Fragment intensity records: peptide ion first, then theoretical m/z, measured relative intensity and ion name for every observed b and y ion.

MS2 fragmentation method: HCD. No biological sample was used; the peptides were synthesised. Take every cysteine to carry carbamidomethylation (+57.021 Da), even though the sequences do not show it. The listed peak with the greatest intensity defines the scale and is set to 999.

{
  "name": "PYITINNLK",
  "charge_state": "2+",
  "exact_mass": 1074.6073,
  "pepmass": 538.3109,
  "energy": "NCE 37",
  "mass_to_charge": [261.12,702.41,815.50,488.28,978.56,601.37,147.11,260.20,475.26,588.34,301.19],
  "abundance": [999,610,449,440,232,218,135,133,78,22,3],
  "ann": ["b2","y6","y7","y4","y8","y5","y1","y2","b4","b5","y5^2"]
}

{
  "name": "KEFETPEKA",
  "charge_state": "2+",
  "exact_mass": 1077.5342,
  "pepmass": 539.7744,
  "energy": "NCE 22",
  "mass_to_charge": [861.40,950.45,821.40,635.30,545.29,444.25,218.15,534.26,495.25,258.14,674.34,405.21,732.36,347.19],
  "abundance": [999,935,519,487,378,362,305,291,275,126,89,77,53,30],
  "ann": ["b7","y8","y7","b5","y5","y4","y2","b4","b8^2","b2","y6","b3","b6","y3"]
}

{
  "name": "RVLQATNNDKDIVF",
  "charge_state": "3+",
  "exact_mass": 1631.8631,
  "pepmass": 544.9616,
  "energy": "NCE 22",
  "mass_to_charge": [734.40,684.87,166.09,628.32,265.15,568.36,497.32,669.40,369.26,1012.52,533.26,964.47,783.45,335.21,736.39,850.43,256.18,249.16,449.25,897.49,621.36,570.81,284.68],
  "abundance": [999,892,807,293,115,99,82,56,56,46,37,37,35,27,23,18,16,16,14,13,12,9,9],
  "ann": ["b13^2","b12^2","y1","b11^2","y2","b5","b4","b6","b3","b9","y9^2","y8","b7","b6^2","y6","y7","b2","b4^2","b8^2","b8","y5","b10^2","b5^2"]
}

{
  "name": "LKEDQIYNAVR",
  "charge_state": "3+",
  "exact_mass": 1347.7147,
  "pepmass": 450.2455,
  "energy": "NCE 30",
  "mass_to_charge": [459.27,622.33,614.31,727.40,345.22,175.12,274.19,735.41,242.19,618.32,486.26,307.66,371.23,311.67,432.24],
  "abundance": [999,905,307,253,236,167,104,73,57,54,42,41,34,32,8],
  "ann": ["y4","y5","b5","b6","y3","y1","y2","y6","b2","y10^2","b4","b5^2","b3","y5^2","y7^2"]
}

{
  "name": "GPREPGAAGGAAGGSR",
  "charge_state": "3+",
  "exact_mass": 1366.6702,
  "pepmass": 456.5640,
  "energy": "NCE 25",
  "mass_to_charge": [447.23,632.31,376.19,665.34,461.23,425.71,575.29,368.69,736.37,518.27,319.17,397.20,793.40,333.17,594.30,850.42,316.66,224.12,155.08,553.77],
  "abundance": [999,785,762,506,443,414,351,348,264,211,210,154,147,119,114,106,99,95,81,80],
  "ann": ["y5","y8","y4","b7","b11^2","b10^2","y7","b8^2","b8","y6","y3","b9^2","b9","b7^2","b6","b10","y8^2","y5^2","b2","b14^2"]
}

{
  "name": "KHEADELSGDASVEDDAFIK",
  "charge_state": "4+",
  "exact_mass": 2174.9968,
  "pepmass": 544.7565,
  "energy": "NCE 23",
  "mass_to_charge": [620.78,837.40,577.26,708.36,541.74,468.74,670.31,593.33,936.47,147.11,478.30,260.20,407.27,419.20,823.39,412.20,414.19,885.38,734.83,958.91,455.72,484.23,910.43,1023.50,354.68,581.27,849.86,1082.47,1153.51,355.66,512.25,447.21,490.22,967.45,1240.54,466.24,395.20,266.16,291.14,297.17],
  "abundance": [999,931,590,544,353,156,149,126,109,84,79,77,73,64,51,44,42,36,35,29,28,23,22,21,21,20,20,14,13,8,8,7,7,6,6,6,6,5,4,4],
  "ann": ["b12^2","y7","b11^2","y6","b10^2","y8^2","b13^2","y5","y8","y1","y4","y2","y3","y7^2","b7","b7^2","b12^3","b17^2","b14^2","b18^2","b8^2","b9^2","b8","y9","y6^2","b5","b16^2","b10","b11","b6^2","y9^2","b13^3","b14^3","b9","b12","b4","b3","b2","b5^2","y5^2"]
}